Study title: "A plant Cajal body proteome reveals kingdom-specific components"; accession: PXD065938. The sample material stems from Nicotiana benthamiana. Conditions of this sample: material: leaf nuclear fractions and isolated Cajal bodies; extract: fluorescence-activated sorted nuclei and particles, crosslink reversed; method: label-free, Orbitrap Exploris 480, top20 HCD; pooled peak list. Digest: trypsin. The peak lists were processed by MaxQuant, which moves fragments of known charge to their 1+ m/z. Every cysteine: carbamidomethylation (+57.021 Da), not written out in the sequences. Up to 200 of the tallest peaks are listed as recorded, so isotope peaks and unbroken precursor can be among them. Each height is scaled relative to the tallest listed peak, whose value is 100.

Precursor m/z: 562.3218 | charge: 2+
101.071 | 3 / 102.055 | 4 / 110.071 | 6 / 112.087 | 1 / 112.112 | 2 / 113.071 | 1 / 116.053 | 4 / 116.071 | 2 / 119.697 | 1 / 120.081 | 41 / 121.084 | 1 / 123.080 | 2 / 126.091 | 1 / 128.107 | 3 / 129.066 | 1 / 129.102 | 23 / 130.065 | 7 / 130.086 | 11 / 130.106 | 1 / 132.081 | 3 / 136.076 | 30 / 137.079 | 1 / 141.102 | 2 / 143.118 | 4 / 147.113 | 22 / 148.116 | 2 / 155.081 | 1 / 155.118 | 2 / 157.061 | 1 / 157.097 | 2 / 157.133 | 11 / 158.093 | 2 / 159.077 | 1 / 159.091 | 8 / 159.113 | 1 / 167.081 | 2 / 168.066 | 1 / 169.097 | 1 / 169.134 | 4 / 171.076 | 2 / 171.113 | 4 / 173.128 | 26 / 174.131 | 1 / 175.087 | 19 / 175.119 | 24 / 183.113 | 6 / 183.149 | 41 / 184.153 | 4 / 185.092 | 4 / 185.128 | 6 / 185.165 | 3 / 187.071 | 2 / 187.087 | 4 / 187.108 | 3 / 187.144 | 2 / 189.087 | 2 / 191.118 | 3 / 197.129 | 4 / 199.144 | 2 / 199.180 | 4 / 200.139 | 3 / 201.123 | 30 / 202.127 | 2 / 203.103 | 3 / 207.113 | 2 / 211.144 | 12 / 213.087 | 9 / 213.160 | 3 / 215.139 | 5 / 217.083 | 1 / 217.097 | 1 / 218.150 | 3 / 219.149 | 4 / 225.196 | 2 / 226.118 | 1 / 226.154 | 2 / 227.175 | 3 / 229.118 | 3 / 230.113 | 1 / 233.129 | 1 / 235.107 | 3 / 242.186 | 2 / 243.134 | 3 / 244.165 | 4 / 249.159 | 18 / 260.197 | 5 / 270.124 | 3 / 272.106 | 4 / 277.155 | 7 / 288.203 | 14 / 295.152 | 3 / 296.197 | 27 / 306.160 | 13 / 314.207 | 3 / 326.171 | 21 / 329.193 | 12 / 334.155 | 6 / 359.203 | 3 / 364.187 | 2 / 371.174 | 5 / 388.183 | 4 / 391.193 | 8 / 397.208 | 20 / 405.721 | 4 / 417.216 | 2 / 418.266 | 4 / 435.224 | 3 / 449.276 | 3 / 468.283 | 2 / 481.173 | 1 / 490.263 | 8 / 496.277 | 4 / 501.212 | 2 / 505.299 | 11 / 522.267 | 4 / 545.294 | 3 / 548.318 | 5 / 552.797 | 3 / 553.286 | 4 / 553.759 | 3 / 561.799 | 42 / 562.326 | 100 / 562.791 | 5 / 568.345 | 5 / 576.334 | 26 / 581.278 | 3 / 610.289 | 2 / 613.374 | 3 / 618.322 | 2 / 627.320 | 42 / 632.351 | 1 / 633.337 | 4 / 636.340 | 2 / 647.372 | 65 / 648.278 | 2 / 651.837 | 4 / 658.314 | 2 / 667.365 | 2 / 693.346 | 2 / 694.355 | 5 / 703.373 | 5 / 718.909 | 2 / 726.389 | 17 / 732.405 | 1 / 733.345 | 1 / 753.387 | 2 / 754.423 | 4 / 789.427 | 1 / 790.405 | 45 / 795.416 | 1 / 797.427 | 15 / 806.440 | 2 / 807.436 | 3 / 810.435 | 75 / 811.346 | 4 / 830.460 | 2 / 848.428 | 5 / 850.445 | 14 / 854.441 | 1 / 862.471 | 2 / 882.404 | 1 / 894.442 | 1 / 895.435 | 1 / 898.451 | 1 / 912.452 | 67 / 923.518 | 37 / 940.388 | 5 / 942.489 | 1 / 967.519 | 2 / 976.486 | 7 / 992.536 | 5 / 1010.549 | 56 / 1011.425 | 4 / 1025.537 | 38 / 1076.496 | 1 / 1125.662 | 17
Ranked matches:
* ISLYAASSAIK (confidence 0.99)
Modifications: none; Monoisotopic mass: 1122.6285 Da; Neutral mass: 1122.629 Da; Residues whose order the peaks leave open: S8-A9
Peaks accounted for: y8 = 810.435; y7 = 647.372; y10 = 1010.549; y9 = 923.518; b2 = 201.123; imm(Y) = 136.076; b3-H2O = 296.197; y6 = 576.334; a2 = 173.128; y1-H2O = 129.102; y1 = 147.113; y8-NH3^2 = 397.208; y1-NH3 = 130.086; y5 = 505.299; b2-H2O = 183.113; y2 = 260.197; y10-H2O = 992.536; y8^2 = 405.721; y4 = 418.266; int. SLYA = 435.224; b3 = 314.207; int. SLY = 364.187; b2 13C = 202.127; y2-H2O = 242.186; y1 13C = 148.116; a2 13C = 174.131; int. AAS = 230.113; y1-H2O 13C = 130.106; imm(Y) 13C = 137.079